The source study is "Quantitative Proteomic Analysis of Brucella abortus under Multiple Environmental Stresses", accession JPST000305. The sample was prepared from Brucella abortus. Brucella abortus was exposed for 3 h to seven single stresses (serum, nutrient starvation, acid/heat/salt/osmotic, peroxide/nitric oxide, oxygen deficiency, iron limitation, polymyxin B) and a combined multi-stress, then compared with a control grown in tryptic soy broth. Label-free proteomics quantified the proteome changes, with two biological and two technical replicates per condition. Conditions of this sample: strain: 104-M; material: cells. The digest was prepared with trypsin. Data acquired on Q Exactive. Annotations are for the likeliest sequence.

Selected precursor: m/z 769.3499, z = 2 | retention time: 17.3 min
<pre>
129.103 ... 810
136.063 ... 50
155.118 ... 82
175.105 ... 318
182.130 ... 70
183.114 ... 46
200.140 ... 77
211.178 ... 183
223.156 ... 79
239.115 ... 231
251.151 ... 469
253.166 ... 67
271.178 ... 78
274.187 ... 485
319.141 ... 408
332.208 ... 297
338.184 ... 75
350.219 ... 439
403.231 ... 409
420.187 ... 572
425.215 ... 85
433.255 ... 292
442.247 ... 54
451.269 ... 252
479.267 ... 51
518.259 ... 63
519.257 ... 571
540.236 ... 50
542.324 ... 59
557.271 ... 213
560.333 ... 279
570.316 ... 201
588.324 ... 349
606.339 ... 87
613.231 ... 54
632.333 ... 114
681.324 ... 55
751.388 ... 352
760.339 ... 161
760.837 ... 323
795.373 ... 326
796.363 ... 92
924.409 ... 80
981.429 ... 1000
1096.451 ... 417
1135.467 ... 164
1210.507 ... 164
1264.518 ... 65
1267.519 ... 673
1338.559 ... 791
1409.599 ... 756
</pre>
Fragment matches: 981.429 -> y8, 1338.559 -> y12, 1409.599 -> y13, 1267.519 -> y11, 420.187 -> b9-H2O^2+, 274.187 -> y2, 1096.451 -> y9, 403.231 -> y3, 795.373 -> y6, 760.837 -> prec-NH3^2+, 557.271 -> b6, 1135.467 -> b11, 1210.507 -> y10, 760.339 -> prec-H2O^2+, 425.215 -> b5-NH3, 924.409 -> y7, 271.178 -> b3, 200.140 -> b2, 182.130 -> b2-H2O, 253.166 -> b3-H2O, 1264.518 -> b12, 518.259 -> y4, 681.324 -> y5, 442.247 -> b5, 540.236 -> b6-NH3, 183.114 -> b2-NH3
Match: KAAGNDGENYDEVR (secure)
Modified residues: none
Chemical formula: C62H96N20O26
Intensity explained: 54%
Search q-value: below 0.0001
Species: Brucella abortus
Observed mass: 1536.685 Da